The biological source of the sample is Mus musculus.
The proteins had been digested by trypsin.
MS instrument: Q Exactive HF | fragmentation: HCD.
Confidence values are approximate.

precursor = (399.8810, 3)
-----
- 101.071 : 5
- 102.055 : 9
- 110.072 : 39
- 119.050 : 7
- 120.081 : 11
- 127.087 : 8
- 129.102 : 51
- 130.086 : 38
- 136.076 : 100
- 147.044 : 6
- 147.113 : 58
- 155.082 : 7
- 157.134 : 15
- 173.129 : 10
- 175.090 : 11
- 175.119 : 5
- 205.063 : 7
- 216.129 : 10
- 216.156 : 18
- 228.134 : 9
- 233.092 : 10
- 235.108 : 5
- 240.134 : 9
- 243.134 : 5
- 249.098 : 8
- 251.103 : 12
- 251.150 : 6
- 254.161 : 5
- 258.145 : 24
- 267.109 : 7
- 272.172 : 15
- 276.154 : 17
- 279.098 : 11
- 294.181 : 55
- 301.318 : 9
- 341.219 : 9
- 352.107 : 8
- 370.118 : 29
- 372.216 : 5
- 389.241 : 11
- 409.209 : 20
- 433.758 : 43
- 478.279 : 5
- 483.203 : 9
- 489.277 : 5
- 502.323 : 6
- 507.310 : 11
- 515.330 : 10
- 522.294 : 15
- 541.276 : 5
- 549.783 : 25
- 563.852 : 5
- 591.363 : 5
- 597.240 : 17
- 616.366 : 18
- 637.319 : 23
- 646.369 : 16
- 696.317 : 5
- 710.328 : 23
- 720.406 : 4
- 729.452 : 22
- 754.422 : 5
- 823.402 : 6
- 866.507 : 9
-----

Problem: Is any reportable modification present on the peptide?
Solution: No modifications to list.

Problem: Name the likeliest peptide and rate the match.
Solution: VCEHLNLLEK
Estimated confidence: 99%

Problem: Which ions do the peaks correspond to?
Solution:
ion	m/z
y1	147.113
y2	276.154
y3	389.241
y4	502.323
y5	616.366
y6	729.452
y7	866.507
y7 2+	433.758
y9 2+	549.783
b6	696.317
y1-H2O	129.102
y1-NH3	130.086
y2-H2O	258.145
y3-NH3	372.216
y8-H2O 2+	489.277
y9-NH3 2+	541.276
a2	175.090
int(LNL)	341.219
int(CEH-H2O)	352.107
int(CEH)	370.118
int(HLNL)	478.279
int(CEHL)	483.203
immonium E	102.055
immonium H	110.072

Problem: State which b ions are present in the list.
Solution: b6.

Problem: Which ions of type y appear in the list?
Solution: y1, y2, y3, y4, y5, y6, y7 and y9.

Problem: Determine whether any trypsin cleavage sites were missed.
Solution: Missed sites: 0.